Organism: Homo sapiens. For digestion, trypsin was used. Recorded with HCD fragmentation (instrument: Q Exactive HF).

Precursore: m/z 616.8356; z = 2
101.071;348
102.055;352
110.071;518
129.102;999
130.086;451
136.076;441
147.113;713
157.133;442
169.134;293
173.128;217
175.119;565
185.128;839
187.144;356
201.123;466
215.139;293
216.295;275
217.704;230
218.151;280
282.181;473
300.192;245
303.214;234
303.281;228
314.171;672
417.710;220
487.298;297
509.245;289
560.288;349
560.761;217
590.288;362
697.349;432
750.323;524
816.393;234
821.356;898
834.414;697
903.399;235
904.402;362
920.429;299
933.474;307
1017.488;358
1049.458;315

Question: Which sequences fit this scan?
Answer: LSVVHTNTYAK
Match confidence: high, 99%

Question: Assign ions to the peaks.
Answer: y1 at 147.113, y2 at 218.151, y6 at 697.349, y7 at 834.414, y7^2+ at 417.710, y8 at 933.474, y10^2+ at 560.288, b2 at 201.123, b3 at 300.192, y1-H2O at 129.102, y1-NH3 at 130.086, y7-H2O at 816.393, b3-H2O at 282.181, a2 at 173.128, immonium H at 110.071, immonium Y at 136.076